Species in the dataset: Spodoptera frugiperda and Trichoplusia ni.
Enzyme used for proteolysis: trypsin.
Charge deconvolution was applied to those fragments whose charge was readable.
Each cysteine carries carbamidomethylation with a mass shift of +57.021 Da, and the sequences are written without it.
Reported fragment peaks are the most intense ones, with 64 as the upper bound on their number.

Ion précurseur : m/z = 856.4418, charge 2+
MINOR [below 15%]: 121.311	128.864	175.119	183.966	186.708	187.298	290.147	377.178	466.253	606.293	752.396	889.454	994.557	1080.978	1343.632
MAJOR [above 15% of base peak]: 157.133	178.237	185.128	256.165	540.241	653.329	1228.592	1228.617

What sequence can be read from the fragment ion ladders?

In neutral form, the 2+ precursor at m/z 856.4418 has a mass of 1710.869 Da.

y ladder from the C-terminus, baseline water + proton = 19.018:
y1 175.119: +156.101 = R
y2 290.147: +115.028 = perhaps D
y3 377.178: +87.031 = S
y4 540.241: +163.063 = Y
y5 653.329: +113.088 = L/I
y6 752.396: +99.067 = V
y7 889.454: +137.058 = H
y 1228.617: +339.163 = a stretch that the mass alone does not identify
y 1343.632: +115.015 = D
Remaining mass between the last y ion and MH+: 368.24 = a stretch that the mass alone does not identify

b series | from N-terminus | start H+ (1.007):
b2 185.128: +184.121 = perhaps A + L/I (order unknown)
b3 256.165: +71.037 = A

b 256.165 plus y 1343.632 differs from the neutral mass plus two protons by 113.09 = L/I

Partial sequence: {184.121}ALD{339.163}HVLYS{115.028}R. Read L as L or I.

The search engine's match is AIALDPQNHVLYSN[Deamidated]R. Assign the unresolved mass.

AI accounts for the 184.121 gap (calc. 184.121).
PQN accounts for the 339.163 gap (calc. 339.154).
N[Deamidated] accounts for the 115.028 gap (calc. 115.027).
Whole peptide: calculated 1710.869 Da, measured 1710.869.

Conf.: 0.98
Peak annotations: 175.119 [y1 +R], 290.147 [y2 +N[Deamidated]], 377.178 [y3 +S], 540.241 [y4 +Y], 653.329 [y5 +L], 752.396 [y6 +V], 889.454 [y7 +H], 1228.617 [y10 +PQN], 1343.632 [y11 +D], 185.128 [b2 +AI], 256.165 [b3 +A], 606.293 [y10-NH3^2], 157.133 [a2]